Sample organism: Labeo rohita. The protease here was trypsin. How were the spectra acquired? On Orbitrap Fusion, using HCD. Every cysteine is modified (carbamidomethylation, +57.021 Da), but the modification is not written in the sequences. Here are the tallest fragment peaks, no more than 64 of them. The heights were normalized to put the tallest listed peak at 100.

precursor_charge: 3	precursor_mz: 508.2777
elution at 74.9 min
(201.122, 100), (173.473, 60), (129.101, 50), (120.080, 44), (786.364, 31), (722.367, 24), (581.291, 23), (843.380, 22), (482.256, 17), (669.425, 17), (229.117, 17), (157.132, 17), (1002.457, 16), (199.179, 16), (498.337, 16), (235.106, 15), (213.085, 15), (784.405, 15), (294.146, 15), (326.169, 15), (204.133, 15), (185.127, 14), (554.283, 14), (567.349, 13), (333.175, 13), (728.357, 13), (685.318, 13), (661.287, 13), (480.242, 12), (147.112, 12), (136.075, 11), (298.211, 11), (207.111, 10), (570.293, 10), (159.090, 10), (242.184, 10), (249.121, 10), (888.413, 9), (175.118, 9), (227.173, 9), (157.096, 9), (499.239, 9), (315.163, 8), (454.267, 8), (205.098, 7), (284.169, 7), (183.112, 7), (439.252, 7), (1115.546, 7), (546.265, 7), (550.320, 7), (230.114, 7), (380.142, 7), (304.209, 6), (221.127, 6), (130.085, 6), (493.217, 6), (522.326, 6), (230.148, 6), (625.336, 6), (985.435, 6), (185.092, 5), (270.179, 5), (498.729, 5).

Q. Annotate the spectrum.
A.
* 120.080 = imm. F
* 129.101 = y1-H2O+
* 130.085 = y1-NH3+
* 147.112 = y1+
* 204.133 = y2+
* 242.184 = b2+
* 315.163 = y3-H2O+
* 326.169 = int. PDL
* 333.175 = y3+
* 439.252 = int. PDLI
* 454.267 = b4+
* 480.242 = y4+
* 550.320 = b5-NH3+
* 554.283 = int. PDLID
* 567.349 = b5+
* 581.291 = y5+
* 728.357 = y6+
* 843.380 = y7+

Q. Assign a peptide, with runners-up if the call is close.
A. {"LKPDLIDFTFEGK": "confident"}

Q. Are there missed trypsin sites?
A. It has none.